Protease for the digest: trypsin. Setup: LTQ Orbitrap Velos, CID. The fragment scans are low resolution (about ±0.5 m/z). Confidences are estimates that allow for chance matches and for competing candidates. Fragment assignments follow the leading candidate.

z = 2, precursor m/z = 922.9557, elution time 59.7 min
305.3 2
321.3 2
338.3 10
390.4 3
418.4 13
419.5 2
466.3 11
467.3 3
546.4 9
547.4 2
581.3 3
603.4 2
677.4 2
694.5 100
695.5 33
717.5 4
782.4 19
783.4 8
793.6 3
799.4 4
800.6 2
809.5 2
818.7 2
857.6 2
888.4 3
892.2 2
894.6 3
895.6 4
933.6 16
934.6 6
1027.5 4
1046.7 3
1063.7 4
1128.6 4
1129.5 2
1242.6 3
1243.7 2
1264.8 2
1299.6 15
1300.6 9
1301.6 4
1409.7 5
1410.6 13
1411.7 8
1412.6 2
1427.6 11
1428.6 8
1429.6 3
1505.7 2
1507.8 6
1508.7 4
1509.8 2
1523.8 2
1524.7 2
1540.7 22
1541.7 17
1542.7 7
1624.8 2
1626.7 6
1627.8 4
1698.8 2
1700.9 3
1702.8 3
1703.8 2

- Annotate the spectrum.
  782.4 -> y5-NH3, 933.6 -> b6, 1299.6 -> y10, 1410.6 -> y11-NH3, 418.4 -> b1, 1427.6 -> y11, 338.3 -> y2, 1300.6 -> y10 iso1, 546.4 -> b2, 1411.7 -> y11-NH3 iso1, 1428.6 -> y11 iso1, 783.4 -> y5-NH3 iso1, 1507.8 -> b10, 934.6 -> b6 iso1, 1409.7 -> y11-H2O, 1128.6 -> y8, 717.5 -> b4, 799.4 -> y5, 1508.7 -> b10 iso1, 1027.5 -> y7, 1242.6 -> y9, 467.3 -> y3, 581.3 -> y4, 1046.7 -> b7, 390.4 -> a1, 894.6 -> y6-H2O, 419.5 -> b1 iso1, 547.4 -> b2 iso1, 1243.7 -> y9 iso1, 818.7 -> b5, 1129.5 -> y8 iso1, 1264.8 -> b8, 321.3 -> y2-NH3, 603.4 -> b3

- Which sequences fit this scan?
  (itraq8)-LQGNTDLW(diox)NEYR (90%)

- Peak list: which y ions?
  y2, y3, y4, y5, y7, y8, y9, y10 and y11.